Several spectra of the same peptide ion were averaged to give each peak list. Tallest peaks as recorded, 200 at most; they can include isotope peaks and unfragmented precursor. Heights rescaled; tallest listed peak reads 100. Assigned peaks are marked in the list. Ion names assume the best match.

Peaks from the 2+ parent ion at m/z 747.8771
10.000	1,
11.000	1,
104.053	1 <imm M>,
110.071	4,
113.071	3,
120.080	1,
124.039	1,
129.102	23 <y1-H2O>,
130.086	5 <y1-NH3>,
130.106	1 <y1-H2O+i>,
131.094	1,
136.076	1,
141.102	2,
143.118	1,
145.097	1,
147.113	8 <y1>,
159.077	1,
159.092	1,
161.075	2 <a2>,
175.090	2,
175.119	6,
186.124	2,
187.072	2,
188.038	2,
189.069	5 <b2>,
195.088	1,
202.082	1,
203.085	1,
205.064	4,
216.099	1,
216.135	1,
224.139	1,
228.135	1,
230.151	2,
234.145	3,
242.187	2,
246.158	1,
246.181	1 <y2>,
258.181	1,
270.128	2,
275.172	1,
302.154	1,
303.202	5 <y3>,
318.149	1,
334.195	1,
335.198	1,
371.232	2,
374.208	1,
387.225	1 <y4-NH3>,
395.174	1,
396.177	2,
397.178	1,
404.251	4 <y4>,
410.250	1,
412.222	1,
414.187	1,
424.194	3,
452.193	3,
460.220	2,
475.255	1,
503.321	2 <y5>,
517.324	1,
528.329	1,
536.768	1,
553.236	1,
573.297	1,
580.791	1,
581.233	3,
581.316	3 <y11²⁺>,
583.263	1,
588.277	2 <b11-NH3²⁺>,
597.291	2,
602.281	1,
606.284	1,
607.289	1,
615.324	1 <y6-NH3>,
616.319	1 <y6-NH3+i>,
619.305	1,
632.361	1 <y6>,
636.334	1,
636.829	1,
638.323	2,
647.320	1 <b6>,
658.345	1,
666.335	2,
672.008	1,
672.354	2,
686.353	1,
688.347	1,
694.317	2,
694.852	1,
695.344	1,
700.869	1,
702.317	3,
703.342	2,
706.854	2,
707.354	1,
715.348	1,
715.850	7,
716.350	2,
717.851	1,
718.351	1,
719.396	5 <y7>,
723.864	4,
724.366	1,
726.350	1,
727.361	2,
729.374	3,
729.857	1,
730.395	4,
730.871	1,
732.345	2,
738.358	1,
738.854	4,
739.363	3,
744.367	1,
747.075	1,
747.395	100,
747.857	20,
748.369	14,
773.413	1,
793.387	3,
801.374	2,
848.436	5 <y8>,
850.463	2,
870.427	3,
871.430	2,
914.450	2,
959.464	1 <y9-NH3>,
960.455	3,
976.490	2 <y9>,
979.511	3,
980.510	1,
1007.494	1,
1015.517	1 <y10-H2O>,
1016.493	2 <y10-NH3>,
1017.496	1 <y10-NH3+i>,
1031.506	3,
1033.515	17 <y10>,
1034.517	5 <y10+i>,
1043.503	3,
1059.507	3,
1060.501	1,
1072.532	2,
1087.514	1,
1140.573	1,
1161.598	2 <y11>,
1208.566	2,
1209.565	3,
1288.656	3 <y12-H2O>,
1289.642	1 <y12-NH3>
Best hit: GML[+31.9898]KGQESEVTGVK (0.99)
Mods: dioxidation on L3; Elemental formula: C61H107N17O24S; Calculated monoisotopic mass: 1493.7396 Da; Cleavages seen: 12 of 13

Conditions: This sample is of Escherichia coli origin. Fragmentation was done with HCD.